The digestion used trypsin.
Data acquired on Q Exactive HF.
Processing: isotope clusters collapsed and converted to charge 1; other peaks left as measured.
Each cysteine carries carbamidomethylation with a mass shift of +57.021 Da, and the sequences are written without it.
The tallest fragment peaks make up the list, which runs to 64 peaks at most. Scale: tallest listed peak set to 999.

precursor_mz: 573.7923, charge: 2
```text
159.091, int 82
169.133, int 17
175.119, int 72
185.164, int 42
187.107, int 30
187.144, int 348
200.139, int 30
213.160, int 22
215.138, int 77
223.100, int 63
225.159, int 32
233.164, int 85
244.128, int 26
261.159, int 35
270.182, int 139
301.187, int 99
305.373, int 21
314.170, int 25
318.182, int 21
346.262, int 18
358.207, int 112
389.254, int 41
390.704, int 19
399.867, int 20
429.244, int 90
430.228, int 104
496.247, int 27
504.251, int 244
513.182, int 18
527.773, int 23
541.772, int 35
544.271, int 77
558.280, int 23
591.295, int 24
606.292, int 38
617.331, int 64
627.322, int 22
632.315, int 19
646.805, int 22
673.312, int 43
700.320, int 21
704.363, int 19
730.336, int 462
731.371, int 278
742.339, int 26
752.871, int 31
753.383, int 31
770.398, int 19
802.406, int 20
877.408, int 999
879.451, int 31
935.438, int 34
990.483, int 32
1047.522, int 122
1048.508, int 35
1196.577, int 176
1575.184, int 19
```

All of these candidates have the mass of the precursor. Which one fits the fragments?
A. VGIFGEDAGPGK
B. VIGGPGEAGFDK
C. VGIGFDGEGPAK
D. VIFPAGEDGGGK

A - VGIFGEDAGPGK. The matched b and y ions number 10 for A, 4 for B, 6 for C and 4 for D.

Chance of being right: 99%
Fragment ions:
ion	m/z
y2-NH3	187.107
int(IF-CO)	233.164
int(IF)	261.159
b3	270.182
y3	301.187
int(GIF)	318.182
y4	358.207
y5	429.244
y6	544.271
y7	673.312
b7-H2O	700.320
y8	730.336
y9	877.408
y10	990.483
y11	1047.522